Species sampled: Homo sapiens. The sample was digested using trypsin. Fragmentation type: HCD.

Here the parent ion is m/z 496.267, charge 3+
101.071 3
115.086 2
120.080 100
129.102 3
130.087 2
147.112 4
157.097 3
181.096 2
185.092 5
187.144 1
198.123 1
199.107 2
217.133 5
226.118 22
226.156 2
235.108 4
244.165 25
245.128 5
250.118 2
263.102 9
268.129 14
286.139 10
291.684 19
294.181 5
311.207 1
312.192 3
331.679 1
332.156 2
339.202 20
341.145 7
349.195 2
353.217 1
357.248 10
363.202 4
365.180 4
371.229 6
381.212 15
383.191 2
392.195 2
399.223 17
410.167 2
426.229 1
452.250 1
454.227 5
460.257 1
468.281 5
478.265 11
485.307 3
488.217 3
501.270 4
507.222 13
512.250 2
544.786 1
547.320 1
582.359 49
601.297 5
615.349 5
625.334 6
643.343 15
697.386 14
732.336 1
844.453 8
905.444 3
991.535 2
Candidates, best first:
1. SPTIPFFDPQIPK: secure
Elemental formula: C72H107N15O19
Share of listed intensity explained: 92%
Bond coverage: 10 of 12
Measured neutral mass: 1485.779 Da
Residues whose order the peaks leave open: S1-P2, P5-F6
Labelled peaks: 147.11 is y1, 244.17 is y2, 357.25 is y3, 485.31 is y4, 582.36 is y5, 291.68 is y5++, 697.39 is y6, 349.20 is y6++, 844.45 is y7, 544.79 is y9++, 185.09 is b2, 286.14 is b3, 399.22 is b4, 643.34 is b6, 905.44 is b8, 129.10 is y1-H2O, 130.09 is y1-NH3, 226.16 is y2-H2O, 468.28 is y4-NH3, 268.13 is b3-H2O, 381.21 is b4-H2O, 478.27 is b5-H2O, 625.33 is b6-H2O, 157.10 is a2, 371.23 is a4, 615.35 is a6, 181.10 is PT-H2O internal, 198.12 is PQ-CO internal, 199.11 is PT internal, 217.13 is PF-CO internal, 226.12 is PQ internal, 235.11 is FD-CO internal, 245.13 is PF internal, 263.10 is FD internal, 294.18 is PTI-H2O internal, 312.19 is PTI internal, 339.20 is PQI internal, 341.15 is DPQ internal, 392.20 is PFF internal, 410.17 is FFD internal, 454.23 is DPQI internal, 507.22 is PFFD internal, 732.34 is PFFDPQ internal, 101.07 is immonium Q, 120.08 is immonium F